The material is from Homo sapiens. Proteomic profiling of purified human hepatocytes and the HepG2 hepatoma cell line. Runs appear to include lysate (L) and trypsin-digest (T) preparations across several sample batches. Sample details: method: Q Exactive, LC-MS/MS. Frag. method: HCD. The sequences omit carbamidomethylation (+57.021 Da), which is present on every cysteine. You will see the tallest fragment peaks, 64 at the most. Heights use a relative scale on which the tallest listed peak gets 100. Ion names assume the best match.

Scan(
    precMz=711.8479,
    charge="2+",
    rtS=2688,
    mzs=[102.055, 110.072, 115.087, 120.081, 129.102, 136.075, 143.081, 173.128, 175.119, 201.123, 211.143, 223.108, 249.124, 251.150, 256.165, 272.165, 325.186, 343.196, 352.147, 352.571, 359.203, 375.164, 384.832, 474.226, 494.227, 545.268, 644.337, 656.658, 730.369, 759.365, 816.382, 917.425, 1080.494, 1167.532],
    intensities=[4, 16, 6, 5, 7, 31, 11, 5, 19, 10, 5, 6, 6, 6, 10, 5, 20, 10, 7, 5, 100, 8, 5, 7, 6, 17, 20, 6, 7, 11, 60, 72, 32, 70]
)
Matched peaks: y1 +R (175.119); y3 +PS (359.203); y4 +D (474.226); y5 +A (545.268); y6 +V (644.337); y7 +D (759.365); y8 +G (816.382); y9 +T (917.425); y10 +Y (1080.494); y11 +S (1167.532); b2 +AA (143.081); b3 +I (256.165); b4 +S (343.196); b4-H2O (325.186); a2 (115.087); int. IS-CO (173.128); int. IS (201.123); int. SYT (352.147); Y immonium (136.075)
Match: AAISYTGDVADPSR
Match probability: 99%
Molecular formula: C60H95N17O23 | Explained intensity: 84% | Backbone bonds with an ion: 11 of 13 | Species: Homo sapiens | Precursor neutral mass: 1421.681 Da